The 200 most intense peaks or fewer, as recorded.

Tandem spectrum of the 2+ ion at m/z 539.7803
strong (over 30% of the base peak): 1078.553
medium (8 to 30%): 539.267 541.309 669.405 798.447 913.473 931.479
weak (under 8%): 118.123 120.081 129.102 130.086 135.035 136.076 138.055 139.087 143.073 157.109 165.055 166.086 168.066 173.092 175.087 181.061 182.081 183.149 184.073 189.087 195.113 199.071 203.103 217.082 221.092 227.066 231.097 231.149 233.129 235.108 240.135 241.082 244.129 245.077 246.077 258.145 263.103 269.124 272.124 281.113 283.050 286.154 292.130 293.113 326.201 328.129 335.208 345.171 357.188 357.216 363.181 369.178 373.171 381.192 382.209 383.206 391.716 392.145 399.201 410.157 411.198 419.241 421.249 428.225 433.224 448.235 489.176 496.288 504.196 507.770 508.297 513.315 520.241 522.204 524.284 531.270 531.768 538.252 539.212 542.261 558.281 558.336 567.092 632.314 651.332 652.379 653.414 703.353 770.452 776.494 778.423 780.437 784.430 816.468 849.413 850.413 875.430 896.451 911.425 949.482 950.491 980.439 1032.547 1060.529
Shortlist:
1) REAALKEDF: 0.99
Formula: C47H75N13O16
Bonds covered: 6 of 8
From protein: SUN domain-containing protein 2 (SUN2, Q9UH99)
Residues: 339-347
Species: Homo sapiens
Neutral mass: 1077.546 Da
Explained peaks:
166.086: y1
281.113: y2
410.157: y3
651.332: y5
286.154: b2
357.188: b3
428.225: b4
669.405: b6
335.208: b6^2
798.447: b7
913.473: b8
263.103: y2-18
392.145: y3-18
520.241: y4-18
269.124: b2-17
411.198: b4-17
524.284: b5-17
652.379: b6-17
326.201: b6-18^2
780.437: b7-18
896.451: b8-17
448.235: b8-18^2
770.452: a7
531.270: prec-17^2
1078.553: prec
272.124: internal EAA
373.171: internal KED
120.081: Imm-F
531.768: prec-17^2 isotope

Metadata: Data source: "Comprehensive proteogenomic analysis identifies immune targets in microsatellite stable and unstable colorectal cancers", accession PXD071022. Organism of origin: Homo sapiens. Experimental condition: material: primary tumor tissue (sigmoid colon); clinical group: colon adenocarcinoma; extract: HLA class I peptides (W6/32 immunoprecipitation). The samples were not digested with a protease. Instrument used: Orbitrap Ascend.